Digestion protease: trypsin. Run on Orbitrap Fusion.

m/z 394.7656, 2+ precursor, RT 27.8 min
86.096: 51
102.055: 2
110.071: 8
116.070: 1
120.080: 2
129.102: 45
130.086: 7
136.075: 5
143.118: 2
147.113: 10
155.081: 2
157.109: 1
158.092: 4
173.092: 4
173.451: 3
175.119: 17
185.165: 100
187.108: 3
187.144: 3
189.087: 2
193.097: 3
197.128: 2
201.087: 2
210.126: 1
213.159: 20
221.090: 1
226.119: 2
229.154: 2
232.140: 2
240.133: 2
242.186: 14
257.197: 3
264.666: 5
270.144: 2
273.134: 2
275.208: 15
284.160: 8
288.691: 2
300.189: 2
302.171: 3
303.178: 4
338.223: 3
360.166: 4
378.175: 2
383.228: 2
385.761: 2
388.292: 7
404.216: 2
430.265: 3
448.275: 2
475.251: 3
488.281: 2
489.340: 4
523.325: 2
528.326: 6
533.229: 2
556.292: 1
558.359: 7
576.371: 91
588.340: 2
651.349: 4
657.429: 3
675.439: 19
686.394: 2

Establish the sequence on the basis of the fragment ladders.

The precursor ion (m/z 394.7656, charge 2+) has a neutral mass of 787.517 Da.

We read the y series from the C-terminus, starting from water plus a proton (19.018):
y1 147.113: +128.095 = K
y2 275.208: +128.095 = K
y3 388.292: +113.084 = L/I
y4 489.340: +101.048 = T
y5 576.371: +87.031 = S
y6 675.439: +99.068 = V
Gap between the last y ion and the whole peptide (MH+): 113.08 = L/I

b ladder, starting at 1.007 for a proton, read from the N-terminus:
b2 213.159: +212.152 = tentatively L/I + V, order unknown
b3 300.189: +87.030 = S

Assigned peptide LVSTLKK, theoretical mass 787.517 Da. Caveat: nothing in these steps tells L from I.

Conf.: 99%
Fragment assignments:
immonium L/I 86.096
y1-H2O 129.102
y1-NH3 130.086
y1 147.113
a2 185.165
internal VS 187.108
internal ST 189.087
b2 213.159
internal LK 242.186
y2-H2O 257.197
y2 275.208
internal STL-H2O 284.160
y5 2+ 288.691
b3 300.189
internal STL 302.171
y6 2+ 338.223
b4-H2O 383.228
precursor-H2O 2+ 385.761
y3 388.292
internal STLK 430.265
y4 489.340
y5-H2O 558.359
y5 576.371
y6-H2O 657.429
y6 675.439